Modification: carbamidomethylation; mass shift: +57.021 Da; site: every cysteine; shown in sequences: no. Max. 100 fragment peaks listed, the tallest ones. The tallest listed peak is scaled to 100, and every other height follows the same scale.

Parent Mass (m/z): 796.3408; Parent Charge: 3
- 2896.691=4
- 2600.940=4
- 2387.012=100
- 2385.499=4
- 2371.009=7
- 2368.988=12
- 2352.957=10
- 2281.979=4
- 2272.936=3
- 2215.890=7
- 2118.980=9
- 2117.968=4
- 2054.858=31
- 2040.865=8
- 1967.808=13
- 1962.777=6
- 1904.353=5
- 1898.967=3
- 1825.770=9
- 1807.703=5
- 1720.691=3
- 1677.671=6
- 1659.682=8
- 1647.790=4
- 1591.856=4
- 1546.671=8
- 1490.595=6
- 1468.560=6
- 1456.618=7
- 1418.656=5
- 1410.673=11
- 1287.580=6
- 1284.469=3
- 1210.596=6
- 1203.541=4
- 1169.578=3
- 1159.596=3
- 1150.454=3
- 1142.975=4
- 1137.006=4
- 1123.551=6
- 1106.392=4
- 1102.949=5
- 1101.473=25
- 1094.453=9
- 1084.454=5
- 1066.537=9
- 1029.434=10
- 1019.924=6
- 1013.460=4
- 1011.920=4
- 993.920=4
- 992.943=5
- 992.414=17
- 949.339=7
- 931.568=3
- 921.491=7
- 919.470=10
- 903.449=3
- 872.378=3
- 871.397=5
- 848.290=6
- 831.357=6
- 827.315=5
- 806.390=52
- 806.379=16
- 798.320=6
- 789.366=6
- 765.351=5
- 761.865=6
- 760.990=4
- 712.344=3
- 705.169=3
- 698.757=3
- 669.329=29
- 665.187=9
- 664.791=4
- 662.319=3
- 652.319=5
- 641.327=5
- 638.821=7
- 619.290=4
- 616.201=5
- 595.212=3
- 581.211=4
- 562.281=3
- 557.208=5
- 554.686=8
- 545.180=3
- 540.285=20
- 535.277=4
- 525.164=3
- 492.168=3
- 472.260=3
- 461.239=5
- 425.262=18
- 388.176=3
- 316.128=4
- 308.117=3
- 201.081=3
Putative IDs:
#1 NAFACFDEEASGFIHEDHLR + a sodium ion in place of a proton (+21.982 Da) (site open): 0.90
Protein match: Myosin regulatory light polypeptide 9 (Myl9, Q9CQ19)
Location: 105-124
Species: Mus musculus
Observed mass: 2386.001 Da
Peak identities: [(316.13, "b3-NH3"), (425.26, "y3"), (540.29, "y4"), (562.28, "y9++"), (641.33, "y11++"), (669.33, "y5"), (789.37, "y6-NH3"), (806.39, "y6"), (848.29, "b7"), (919.47, "y7"), (992.41, "y16++"), (1066.54, "y8"), (1101.47, "y18++"), (1106.39, "b9"), (1123.55, "y9"), (1137.01, "y19++"), (1210.60, "y10"), (1410.67, "y12"), (1468.56, "b13"), (1659.68, "y14-NH3"), (1962.78, "b17"), (2054.86, "y17"), (2272.94, "y19"), (2387.01, "precursor")]

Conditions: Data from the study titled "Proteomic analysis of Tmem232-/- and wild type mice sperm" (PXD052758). Organism of origin: Mus musculus. Digest: trypsin. Measured on timsTOF Pro. Where isotope peaks gave a fragment's charge, it was converted to its singly charged m/z.